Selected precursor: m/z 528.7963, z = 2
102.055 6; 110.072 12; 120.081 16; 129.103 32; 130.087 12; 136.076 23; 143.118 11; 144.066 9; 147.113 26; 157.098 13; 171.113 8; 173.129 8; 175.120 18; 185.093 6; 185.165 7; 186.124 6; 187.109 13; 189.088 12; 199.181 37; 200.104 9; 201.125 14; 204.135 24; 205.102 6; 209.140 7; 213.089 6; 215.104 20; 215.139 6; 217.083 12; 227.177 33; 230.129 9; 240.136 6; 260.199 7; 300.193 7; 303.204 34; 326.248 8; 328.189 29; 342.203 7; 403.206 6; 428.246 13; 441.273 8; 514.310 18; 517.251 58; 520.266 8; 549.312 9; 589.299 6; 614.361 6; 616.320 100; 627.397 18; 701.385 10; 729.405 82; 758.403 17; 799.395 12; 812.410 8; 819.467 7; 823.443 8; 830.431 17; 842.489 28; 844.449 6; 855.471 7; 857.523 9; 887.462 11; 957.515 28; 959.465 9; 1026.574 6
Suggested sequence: VDILVNNGGR
How sure: confident
Formula: C44H77N15O15 | Calculated mass: 1055.5724 Da | Precursor error: +5.4 ppm | Backbone bonds with an ion: 7 of 9 | Residues whose order the peaks leave open: N7-G9
Explained peaks:
y(1)	175.120
y(4)	403.206
y(5)	517.251
y(6)	616.320
y(7)	729.405
y(8)	842.489
y(9)	957.515
b(2)	215.104
b(3)	328.189
b(4)	441.273
a(2)	187.109
a(3)	300.193
int(ILV)	326.248
int(DIL)	342.203

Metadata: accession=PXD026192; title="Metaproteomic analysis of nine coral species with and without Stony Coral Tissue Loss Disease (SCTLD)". Metaproteomic survey of the coral holobiont in nine reef-building coral species sampled as apparently healthy colonies or colonies with Stony Coral Tissue Loss Disease (SCTLD), to find molecular traits of disease progression shared across species. The runs here cover six species. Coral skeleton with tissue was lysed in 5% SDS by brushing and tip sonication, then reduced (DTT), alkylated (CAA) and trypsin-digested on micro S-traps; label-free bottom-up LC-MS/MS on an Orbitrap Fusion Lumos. Sample details: organism: Diploria labyrinthiformis; material: coral nubbin (tissue with skeleton). Peptides were generated by digestion with trypsin. What were the spectra measured on? Orbitrap Fusion Lumos.